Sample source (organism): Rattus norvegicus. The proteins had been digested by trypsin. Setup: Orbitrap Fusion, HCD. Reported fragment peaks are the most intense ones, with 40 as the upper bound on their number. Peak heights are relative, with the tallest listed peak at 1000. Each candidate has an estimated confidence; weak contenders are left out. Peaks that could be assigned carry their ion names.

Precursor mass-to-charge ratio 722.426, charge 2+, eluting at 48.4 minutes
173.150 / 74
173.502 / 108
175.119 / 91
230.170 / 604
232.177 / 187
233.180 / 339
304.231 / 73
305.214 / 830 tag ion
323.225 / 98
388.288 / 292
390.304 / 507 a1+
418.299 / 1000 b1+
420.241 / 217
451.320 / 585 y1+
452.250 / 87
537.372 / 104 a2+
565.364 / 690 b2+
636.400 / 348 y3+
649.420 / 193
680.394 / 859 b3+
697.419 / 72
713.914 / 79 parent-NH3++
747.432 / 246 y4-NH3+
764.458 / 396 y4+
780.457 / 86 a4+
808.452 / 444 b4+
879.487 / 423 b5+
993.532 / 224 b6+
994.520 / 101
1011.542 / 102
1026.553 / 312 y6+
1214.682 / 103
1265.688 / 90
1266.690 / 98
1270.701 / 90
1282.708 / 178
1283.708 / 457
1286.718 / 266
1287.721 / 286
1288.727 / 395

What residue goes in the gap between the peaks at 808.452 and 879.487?
Observed difference: 71.035. Matching residue: alanine (A). Residue mass: 71.037.

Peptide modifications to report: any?
Yes, the peptide is modified: a TMTpro tag on the N-terminus and a TMTpro tag on K7.

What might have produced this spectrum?
1) [+304.2071]-LFDQANK[+304.2071] (prob. 99%)